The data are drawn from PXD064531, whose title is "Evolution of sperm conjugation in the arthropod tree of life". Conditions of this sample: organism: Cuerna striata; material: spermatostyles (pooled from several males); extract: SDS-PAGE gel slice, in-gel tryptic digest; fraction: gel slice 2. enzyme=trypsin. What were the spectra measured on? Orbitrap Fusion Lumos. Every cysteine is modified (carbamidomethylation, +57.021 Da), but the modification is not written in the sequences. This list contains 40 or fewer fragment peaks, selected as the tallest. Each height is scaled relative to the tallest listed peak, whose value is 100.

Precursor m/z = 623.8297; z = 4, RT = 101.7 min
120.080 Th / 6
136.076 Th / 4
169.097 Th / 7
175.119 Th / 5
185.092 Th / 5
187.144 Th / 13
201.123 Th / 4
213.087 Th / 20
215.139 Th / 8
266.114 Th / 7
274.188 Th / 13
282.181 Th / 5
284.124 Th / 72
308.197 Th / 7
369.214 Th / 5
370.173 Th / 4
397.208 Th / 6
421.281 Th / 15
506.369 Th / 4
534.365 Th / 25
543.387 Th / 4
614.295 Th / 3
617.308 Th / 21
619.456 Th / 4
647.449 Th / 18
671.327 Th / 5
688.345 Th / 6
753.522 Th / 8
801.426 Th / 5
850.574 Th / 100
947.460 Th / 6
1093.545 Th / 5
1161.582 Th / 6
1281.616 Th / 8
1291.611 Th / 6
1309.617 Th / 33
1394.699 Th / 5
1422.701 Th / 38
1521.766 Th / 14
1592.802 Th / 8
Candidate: unidentified